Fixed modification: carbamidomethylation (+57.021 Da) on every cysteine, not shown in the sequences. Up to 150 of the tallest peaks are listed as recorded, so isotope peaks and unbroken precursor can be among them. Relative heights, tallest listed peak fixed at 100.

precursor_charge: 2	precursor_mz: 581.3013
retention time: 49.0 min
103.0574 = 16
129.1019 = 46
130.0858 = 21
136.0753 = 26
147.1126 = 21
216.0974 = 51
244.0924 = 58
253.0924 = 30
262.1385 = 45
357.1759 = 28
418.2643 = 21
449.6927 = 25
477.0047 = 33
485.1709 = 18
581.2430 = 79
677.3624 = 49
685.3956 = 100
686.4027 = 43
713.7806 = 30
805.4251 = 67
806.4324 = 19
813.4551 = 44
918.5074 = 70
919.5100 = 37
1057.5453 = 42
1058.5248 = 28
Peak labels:
y1 +K: 147.1126
y4 +LAS: 418.2643
y6 +MQ: 677.3624
y7 +Q: 805.4251
y8 +L: 918.5074
b2 +NE: 244.0924
b3 +L: 357.1759
y1-H2O: 129.1019
y1-NH3: 130.0858
a2: 216.0974
y7+i: 806.4324
y8+i: 919.5100
Candidate: NELQMQLASK - 0.99
Mods: none
Theoretical neutral mass: 1160.5860 Da
Matched intensity: 47%
Backbone bonds with an ion: 5 of 9
Protein's organism: Homo sapiens

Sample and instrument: The material is from Homo sapiens. Recorded for this sample: strain: HEK293T; material: cells; genotype: overexpression of FLAG-tagged LARS; extract: anti-FLAG affinity purification, in-gel digest of LARS band. The proteins were cleaved with trypsin. For these measurements the instrument was Orbitrap Eclipse.